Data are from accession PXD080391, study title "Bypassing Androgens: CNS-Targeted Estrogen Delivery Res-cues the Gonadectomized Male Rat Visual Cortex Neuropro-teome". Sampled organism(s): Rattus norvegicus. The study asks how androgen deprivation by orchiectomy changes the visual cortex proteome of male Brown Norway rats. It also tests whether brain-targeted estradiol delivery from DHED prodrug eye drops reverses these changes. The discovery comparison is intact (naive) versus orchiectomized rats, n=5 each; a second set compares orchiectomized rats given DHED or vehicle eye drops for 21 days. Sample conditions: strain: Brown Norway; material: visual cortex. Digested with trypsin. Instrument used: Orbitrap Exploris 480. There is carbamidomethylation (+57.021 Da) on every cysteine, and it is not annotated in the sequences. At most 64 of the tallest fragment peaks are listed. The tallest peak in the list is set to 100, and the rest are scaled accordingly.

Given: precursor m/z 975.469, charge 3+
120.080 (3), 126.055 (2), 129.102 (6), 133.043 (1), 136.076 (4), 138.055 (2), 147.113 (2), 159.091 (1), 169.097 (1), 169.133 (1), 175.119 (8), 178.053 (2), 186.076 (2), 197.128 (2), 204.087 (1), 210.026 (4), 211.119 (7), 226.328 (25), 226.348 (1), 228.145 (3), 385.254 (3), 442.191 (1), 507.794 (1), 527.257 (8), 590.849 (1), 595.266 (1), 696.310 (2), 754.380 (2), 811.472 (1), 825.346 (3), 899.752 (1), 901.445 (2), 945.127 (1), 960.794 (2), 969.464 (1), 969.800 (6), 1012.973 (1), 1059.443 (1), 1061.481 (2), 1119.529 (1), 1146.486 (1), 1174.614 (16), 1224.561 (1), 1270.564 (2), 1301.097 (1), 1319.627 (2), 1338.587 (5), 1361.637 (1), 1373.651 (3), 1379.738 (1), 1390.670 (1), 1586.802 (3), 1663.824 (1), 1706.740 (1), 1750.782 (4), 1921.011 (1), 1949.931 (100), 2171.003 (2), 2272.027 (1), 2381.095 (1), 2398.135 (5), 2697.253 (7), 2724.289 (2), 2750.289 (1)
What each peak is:
- y1 +R, 175.119
- y3 +PL, 385.254
- y8++, 507.794
- y9 +C, 1174.614
- y11 +TD, 1390.670
- y13 +PV, 1586.802
- y17, 2171.003
- y19 +QV, 2398.135
- y22 +PSD, 2697.253
- y22+++, 899.752
- b2 +AR, 228.145
- b5 +PSD, 527.257
- b7 +QV, 754.380
- b8 +F, 901.445
- b9 +C, 1061.481
- b10 +Y, 1224.561
- b11 +N, 1338.587
- b15, 1750.782
- b21++, 1270.564
- b23 +PL, 2750.289
- y7-NH3, 811.472
- y11-NH3, 1373.651
- y19-NH3, 2381.095
- b2-NH3, 211.119
- precursor-H2O+++, 969.464
- precursor-NH3+++, 969.800
- immonium F, 120.080
- immonium C(cam), 133.043
- immonium Y, 136.076
- immonium W, 159.091
Peptide call: ARPSDQVFCYNPVTDCWSTVRPLR [very high, 99%]
Mods: only the fixed ones
Matched intensity: 37%
Cleavages seen: 12 of 23
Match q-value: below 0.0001
Organism: Rattus norvegicus
Measured neutral mass: 2923.385 Da